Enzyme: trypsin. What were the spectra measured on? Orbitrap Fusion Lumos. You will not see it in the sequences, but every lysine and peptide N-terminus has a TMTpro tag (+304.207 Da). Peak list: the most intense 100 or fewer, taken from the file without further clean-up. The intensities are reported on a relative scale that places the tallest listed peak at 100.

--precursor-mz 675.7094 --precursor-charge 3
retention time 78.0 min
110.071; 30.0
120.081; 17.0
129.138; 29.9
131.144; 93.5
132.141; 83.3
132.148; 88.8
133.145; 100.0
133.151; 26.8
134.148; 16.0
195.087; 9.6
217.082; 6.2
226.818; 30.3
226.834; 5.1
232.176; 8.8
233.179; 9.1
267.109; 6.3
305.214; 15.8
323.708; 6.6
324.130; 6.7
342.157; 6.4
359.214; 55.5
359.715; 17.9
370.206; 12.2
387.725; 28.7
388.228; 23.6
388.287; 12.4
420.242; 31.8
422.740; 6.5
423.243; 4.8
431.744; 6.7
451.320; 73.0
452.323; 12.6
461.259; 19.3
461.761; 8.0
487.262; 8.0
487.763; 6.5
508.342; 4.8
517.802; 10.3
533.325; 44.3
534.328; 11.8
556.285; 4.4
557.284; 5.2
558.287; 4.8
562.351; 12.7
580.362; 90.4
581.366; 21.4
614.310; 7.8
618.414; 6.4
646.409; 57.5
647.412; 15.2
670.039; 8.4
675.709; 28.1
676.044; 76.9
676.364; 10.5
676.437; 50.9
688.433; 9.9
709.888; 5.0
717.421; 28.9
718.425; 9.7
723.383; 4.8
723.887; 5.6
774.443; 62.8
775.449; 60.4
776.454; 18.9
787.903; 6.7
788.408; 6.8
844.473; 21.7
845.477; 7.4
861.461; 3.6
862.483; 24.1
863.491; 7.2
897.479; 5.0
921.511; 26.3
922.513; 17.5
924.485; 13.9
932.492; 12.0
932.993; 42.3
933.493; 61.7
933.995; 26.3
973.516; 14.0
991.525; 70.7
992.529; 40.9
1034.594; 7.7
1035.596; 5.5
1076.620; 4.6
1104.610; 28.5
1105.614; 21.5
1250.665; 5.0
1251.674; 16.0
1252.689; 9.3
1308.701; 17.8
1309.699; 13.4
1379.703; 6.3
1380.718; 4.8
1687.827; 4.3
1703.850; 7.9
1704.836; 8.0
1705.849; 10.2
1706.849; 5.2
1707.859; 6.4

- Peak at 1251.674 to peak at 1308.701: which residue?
  A gap of 57.027 fits glycine (G), residue mass 57.021.

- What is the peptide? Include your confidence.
  DLIESELFGHEK (prob. 99%)

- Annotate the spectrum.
  110.071 [Imm-H], 120.081 [Imm-F], 129.138 [reporter ion], 131.144 [reporter ion], 132.141 [reporter ion], 132.148 [reporter ion], 133.145 [reporter ion], 133.151 [reporter ion], 134.148 [reporter ion], 195.087 [internal-GH], 217.082 [internal-ES], 267.109 [internal-HE], 305.214 [intact tag], 324.130 [internal-GHE], 342.157 [internal-FGH], 359.214 [y3^2+], 359.715 [y3^2+ isotope], 387.725 [y4^2+], 388.228 [y4^2+ isotope], 420.242 [b1], 451.320 [y1], 452.323 [y1 isotope], 461.259 [y5^2+], 461.761 [y5^2+ isotope], 517.802 [y6^2+], 533.325 [b2], 534.328 [b2 isotope], 562.351 [y2-H2O], 580.362 [y2], 581.366 [y2 isotope], 618.414 [a3], 646.409 [b3], 647.412 [b3 isotope], 670.039 [precursor-NH3^3+], 675.709 [precursor^3+], 717.421 [y3], 718.425 [y3 isotope], 723.383 [b10^2+], 723.887 [b10^2+ isotope], 774.443 [y4], 775.449 [y4 isotope], 776.454 [y4 2nd isotope], 787.903 [b11^2+], 788.408 [b11^2+ isotope], 844.473 [b5-H2O], 845.477 [b5-H2O isotope], 862.483 [b5], 863.491 [b5 isotope], 921.511 [y5], 922.513 [y5 isotope], 973.516 [b6-H2O], 991.525 [b6], 992.529 [b6 isotope], 1034.594 [y6], 1035.596 [y6 isotope], 1076.620 [a7], 1104.610 [b7], 1105.614 [b7 isotope], 1250.665 [y8], 1251.674 [b8], 1308.701 [b9], 1309.699 [b9 isotope], 1379.703 [y9]

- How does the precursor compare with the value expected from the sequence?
  m/z (calc) = 675.7098; error = -0.6 ppm.

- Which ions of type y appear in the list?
  y1, y2, y3, y4, y5, y6, y8 and y9.